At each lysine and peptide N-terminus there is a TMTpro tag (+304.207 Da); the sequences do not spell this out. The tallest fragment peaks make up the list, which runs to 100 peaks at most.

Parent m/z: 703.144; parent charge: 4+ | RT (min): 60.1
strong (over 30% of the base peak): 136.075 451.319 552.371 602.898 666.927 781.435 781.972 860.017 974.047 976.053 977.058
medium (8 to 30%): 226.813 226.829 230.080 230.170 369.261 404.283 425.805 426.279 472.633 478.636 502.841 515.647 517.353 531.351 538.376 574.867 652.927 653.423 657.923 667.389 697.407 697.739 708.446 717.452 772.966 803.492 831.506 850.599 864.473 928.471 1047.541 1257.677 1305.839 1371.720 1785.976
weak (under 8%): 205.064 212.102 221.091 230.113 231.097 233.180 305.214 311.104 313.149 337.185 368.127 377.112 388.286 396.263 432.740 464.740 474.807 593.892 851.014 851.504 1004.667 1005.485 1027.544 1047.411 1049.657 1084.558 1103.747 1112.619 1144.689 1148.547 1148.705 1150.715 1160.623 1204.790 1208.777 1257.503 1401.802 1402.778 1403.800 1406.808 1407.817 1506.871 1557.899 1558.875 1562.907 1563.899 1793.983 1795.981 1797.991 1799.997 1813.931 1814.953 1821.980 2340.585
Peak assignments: 136.08 = imm Y; 205.06 = M[Oxidation]G internal; 212.10 = TQ-H2O internal; 221.09 = GY internal; 230.11 = TQ internal; 231.10 = TE internal; 305.21 = cleaved tag; 311.10 = YM[Oxidation] internal; 368.13 = GYM[Oxidation] internal; 369.26 = b1++; 377.11 = M[Oxidation]GGD internal; 425.81 = b2++; 432.74 = y6-CH4SO++; 451.32 = y1+; 464.74 = y6++; 502.84 = b4++; 552.37 = y2+; 593.89 = b6-H2O++; 602.90 = b6++; 657.92 = b7-H2O++; 666.93 = b7++; 667.39 = y3+; 708.45 = b8-H2O++; 717.45 = b8++; 772.97 = b9-H2O++; 781.44 = y5+; 781.97 = b9++; 831.51 = b10++; 850.60 = b2+; 851.01 = b11-H2O++; 851.50 = b11-NH3++; 860.02 = b11++; 864.47 = y6-CH4SO+; 928.47 = y6+; 1004.67 = b4+; 1084.56 = y8-CH4SO+; 1103.75 = b5+; 1148.55 = y8+; 1204.79 = b6+
Proposed peptide: KLPGVTQTEVGYM[Oxidation]GGDTK, 0.99
Modified residues: oxidation on M13
Calculated mass: 2808.5513 Da
Matched intensity: 59%
Backbone bonds with an ion: 15 of 17
Precursor neutral mass: 2808.547 Da
Order taken from the database: P3-G4
Probably mixed in: KNPISAENITGLSR [z=3] - 1047.54 = y10+; 1160.62 = y11+; 1257.68 = y12+; 1371.72 = y13+

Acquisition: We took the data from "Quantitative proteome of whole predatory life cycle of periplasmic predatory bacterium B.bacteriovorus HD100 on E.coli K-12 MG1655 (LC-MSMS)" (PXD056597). The sample was sourced from Bdellovibrio bacteriovorus HD100. Experimental condition: strain: HD100 and K-12 MG1655; material: cell pellet; genotype: wild type; medium: Ca/HEPES buffer. Enzyme: trypsin. Spectrometer: Orbitrap Fusion Lumos.